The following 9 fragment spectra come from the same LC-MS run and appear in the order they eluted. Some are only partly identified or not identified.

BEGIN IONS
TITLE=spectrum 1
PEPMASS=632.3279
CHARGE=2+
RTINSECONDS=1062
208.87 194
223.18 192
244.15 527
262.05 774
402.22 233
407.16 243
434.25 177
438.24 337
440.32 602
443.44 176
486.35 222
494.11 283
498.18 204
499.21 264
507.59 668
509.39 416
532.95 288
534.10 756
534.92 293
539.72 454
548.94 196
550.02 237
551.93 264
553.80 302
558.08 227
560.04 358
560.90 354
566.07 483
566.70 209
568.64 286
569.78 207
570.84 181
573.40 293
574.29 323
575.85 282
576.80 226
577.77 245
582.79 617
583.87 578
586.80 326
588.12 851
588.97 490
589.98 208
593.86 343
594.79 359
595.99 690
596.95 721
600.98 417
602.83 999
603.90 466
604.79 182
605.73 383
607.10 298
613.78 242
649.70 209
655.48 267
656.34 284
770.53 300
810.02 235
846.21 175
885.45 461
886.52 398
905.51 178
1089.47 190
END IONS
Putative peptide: SYKDDSKHKR, probability 90%
Modifications: none; Formula: C53H86N18O18; Precursor error: +3.6 ppm; Bond coverage: 6 of 9; Protein's organism: Homo sapiens
Matched peaks: 440.32 y3, 655.48 y5, 770.53 y6, 885.45 y7, 443.44 y7(2+), 507.59 y8(2+), 494.11 b4, 1089.47 b9, 223.18 a2

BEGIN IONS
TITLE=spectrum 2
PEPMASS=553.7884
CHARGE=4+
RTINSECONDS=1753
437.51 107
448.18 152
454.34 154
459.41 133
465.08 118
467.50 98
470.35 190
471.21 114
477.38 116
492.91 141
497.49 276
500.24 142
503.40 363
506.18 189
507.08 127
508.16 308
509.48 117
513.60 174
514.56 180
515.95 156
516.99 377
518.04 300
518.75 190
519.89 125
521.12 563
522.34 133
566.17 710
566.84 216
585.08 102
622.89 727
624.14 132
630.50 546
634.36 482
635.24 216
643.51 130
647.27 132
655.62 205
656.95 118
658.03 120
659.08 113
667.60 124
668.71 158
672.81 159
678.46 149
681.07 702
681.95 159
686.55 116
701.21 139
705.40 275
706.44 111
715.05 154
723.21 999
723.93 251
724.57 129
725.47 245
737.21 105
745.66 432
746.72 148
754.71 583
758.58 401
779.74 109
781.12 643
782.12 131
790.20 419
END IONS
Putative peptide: KTCTTVAFTQVNSEDKGALAK, probability 90%
Protein's organism: Homo sapiens
Matched peaks: 459.41 y5, 516.99 y10(2+), 566.17 y11(2+), 630.50 y12(2+), 681.07 y13(2+), 754.71 y14(2+), 503.40 y14(3+), 790.20 y15(2+), 634.36 b6, 705.40 b7, 635.24 b6 iso1, 706.44 b7 iso1

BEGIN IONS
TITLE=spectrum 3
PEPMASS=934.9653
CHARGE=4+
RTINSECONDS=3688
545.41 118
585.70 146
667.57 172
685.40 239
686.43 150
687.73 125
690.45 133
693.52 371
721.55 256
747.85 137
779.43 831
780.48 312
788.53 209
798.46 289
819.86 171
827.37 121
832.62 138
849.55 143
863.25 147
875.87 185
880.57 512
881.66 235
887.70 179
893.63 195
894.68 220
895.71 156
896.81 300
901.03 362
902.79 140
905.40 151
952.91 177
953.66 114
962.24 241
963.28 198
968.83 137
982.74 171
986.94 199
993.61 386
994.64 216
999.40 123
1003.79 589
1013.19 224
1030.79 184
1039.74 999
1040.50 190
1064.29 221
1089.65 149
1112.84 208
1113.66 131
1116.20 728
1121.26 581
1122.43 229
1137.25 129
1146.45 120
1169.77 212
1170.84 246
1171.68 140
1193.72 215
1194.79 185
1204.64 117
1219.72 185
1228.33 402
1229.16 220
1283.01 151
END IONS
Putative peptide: QRITADLLSNGIDVYPQKEFDEDSEDRLVNEK, probability 90%
Modifications: none; Formula: C160H254N44O59; Precursor error: +2.5 ppm; Bond coverage: 9 of 31; Protein's organism: Homo sapiens
Matched peaks: 1089.65 y9, 1204.64 y10, 1039.74 y17(2+), 693.52 y17(3+), 1121.26 y18(2+), 1170.84 y19(2+), 1228.33 y20(2+), 685.40 b6, 798.46 b7, 1169.77 b11

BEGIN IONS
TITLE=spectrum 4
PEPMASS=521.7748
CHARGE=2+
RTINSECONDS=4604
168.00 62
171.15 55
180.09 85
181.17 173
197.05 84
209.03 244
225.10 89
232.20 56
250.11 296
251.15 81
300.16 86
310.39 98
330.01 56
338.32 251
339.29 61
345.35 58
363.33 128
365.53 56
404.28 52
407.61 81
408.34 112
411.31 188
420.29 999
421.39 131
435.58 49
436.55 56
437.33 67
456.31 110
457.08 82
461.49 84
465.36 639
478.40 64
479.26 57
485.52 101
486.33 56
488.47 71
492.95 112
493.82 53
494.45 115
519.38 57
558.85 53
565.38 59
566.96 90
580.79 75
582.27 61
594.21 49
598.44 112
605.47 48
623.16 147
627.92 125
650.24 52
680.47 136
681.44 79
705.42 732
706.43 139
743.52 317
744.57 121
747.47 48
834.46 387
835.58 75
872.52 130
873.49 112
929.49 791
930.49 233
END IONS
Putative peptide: unidentified

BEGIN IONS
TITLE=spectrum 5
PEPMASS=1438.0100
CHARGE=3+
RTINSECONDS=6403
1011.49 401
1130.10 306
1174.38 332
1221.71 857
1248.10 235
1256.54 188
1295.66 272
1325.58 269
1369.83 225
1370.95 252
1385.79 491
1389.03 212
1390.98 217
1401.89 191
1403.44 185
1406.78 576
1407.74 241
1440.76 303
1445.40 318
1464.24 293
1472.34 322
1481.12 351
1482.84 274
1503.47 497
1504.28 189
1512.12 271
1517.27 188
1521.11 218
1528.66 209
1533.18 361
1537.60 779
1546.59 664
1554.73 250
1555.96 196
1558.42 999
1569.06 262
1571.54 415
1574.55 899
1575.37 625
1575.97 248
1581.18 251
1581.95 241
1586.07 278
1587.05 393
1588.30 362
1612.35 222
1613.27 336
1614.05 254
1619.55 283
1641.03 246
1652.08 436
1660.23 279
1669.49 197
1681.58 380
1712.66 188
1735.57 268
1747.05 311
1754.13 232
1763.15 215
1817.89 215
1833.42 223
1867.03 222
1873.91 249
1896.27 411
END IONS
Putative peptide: GYTLVEYETYKEAQAAMEGLNGQDLMGQPISVDWCFVR, probability 60%
Matched peaks: 1011.49 y8, 1221.71 y10, 1406.78 y12, 1248.10 y22(2+), 1747.05 b15, 1817.89 b16, 1546.59 b28(2+), 1537.60 y13 or b28-18(2+), 1407.74 y12 iso1

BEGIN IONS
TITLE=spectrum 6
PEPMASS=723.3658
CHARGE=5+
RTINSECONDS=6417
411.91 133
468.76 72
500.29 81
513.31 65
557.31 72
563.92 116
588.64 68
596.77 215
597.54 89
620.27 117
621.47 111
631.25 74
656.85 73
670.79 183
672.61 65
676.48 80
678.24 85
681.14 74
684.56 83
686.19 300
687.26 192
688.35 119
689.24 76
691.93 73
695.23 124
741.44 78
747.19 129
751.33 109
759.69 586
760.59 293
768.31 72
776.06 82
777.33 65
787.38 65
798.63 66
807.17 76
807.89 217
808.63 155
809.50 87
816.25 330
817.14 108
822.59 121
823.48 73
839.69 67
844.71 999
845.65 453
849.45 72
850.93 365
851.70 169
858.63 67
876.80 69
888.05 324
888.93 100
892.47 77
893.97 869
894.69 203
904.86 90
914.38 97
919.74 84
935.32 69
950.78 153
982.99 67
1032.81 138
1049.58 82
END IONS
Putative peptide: FQSSAVMALQEASEAYLVGLFEDTNLCAIHAKR, probability 90%
Protein's organism: Homo sapiens
Matched peaks: 695.23 y6, 513.31 y9(2+), 563.92 y10(2+), 686.19 y12(2+), 759.69 y13(2+), 816.25 y14(2+), 893.97 y16(2+), 950.78 y17(2+), 807.89 y22(3+), 850.93 y23(3+), 620.27 b6, 751.33 b7, 935.32 b9, 914.38 b17(2+), 904.86 b17-18(2+), 982.99 b19-18(2+)

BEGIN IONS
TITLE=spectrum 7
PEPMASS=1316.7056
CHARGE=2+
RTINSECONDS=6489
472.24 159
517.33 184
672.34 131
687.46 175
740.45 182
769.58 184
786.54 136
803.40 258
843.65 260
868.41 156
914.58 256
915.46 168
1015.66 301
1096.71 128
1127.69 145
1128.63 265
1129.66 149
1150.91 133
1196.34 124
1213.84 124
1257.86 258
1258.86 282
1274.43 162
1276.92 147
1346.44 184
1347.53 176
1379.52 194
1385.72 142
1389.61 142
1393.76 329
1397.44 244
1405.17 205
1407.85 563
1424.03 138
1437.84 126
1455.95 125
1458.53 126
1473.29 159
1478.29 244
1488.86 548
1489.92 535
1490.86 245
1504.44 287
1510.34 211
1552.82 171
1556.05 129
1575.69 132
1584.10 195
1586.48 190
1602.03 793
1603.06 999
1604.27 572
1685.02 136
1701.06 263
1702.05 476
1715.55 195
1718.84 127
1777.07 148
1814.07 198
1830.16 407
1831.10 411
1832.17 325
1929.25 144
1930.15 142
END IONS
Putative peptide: SQVQFNVEVLCQELTANIVKLEK, probability 90%
Protein's organism: Homo sapiens
Matched peaks: 517.33 y4, 843.65 y7, 1015.66 y9, 1128.63 y10, 1257.86 y11, 1385.72 y12, 1488.86 y13, 1602.03 y14, 1701.06 y15, 1830.16 y16, 1929.25 y17, 803.40 b7, 1718.84 b15, 687.46 b6-17, 786.54 b7-17, 1127.69 b10-17, 914.58 y8 or b8-18, 1129.66 y10 iso1, 1489.92 y13 iso1, 1831.10 y16 iso1, 1930.15 y17 iso1

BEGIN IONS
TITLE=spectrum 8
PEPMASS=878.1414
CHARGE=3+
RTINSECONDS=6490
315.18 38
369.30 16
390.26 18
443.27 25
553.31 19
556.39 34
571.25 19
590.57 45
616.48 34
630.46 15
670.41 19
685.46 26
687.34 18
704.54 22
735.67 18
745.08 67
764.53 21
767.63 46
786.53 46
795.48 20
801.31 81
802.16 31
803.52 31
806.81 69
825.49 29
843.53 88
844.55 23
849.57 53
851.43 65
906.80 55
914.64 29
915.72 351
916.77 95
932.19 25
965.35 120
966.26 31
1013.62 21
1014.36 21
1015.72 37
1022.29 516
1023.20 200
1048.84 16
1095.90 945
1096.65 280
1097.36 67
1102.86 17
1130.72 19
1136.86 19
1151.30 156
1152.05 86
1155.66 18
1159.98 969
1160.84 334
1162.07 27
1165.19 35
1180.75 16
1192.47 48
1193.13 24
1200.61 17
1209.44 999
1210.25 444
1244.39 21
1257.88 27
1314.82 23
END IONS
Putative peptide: SQVQFNVEVLCQELTANIVKLEK, probability 90%
Protein's organism: Homo sapiens
Matched peaks: 616.48 y5, 843.53 y7, 914.64 y8, 1015.72 y9, 1257.88 y11, 745.08 y13(2+), 801.31 y14(2+), 915.72 y16(2+), 965.35 y17(2+), 1022.29 y18(2+), 1095.90 y19(2+), 1159.98 y20(2+), 1209.44 y21(2+), 315.18 b3, 443.27 b4, 803.52 b7, 825.49 y7-18, 844.55 y7 iso1

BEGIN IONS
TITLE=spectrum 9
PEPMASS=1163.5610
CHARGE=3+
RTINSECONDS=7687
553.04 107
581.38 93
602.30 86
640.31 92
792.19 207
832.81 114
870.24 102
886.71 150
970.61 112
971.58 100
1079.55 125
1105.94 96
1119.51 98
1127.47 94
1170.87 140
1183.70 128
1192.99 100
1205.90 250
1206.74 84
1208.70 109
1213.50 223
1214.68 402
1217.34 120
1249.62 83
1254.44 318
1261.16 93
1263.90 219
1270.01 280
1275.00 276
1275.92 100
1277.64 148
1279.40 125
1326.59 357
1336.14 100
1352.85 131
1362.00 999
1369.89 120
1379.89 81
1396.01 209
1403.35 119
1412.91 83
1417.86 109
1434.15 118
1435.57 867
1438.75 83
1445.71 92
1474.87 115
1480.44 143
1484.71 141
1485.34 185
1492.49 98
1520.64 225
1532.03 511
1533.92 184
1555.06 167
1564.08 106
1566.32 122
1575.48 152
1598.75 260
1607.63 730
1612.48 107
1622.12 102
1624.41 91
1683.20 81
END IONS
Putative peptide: FQSSAVM[+15.9949]ALQEACEAYLVGLFEDTNLCAIHAK, probability 90%
Protein's organism: Homo sapiens
Matched peaks: 970.61 y9, 1214.68 y11, 1474.87 y13, 1532.03 y14, 1105.94 y20(2+), 1205.90 y22(2+), 1270.01 y23(2+), 1326.59 y24(2+), 1435.57 y26(2+), 1520.64 y28(2+), 1564.08 y29(2+), 1607.63 y30(2+), 1079.55 b10, 1208.70 b11, 1362.00 y12 or y25(2+)

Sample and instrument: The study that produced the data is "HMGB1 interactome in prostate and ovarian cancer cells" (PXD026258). This one is from Homo sapiens. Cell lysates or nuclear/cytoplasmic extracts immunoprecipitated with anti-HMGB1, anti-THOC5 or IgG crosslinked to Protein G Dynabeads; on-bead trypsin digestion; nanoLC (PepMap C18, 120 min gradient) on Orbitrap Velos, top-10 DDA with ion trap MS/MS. Recorded for this sample: material: cancer cells. The proteins had been digested by trypsin. Setup: LTQ Orbitrap Velos, CID. Expect fragment mass errors of up to 0.5 m/z.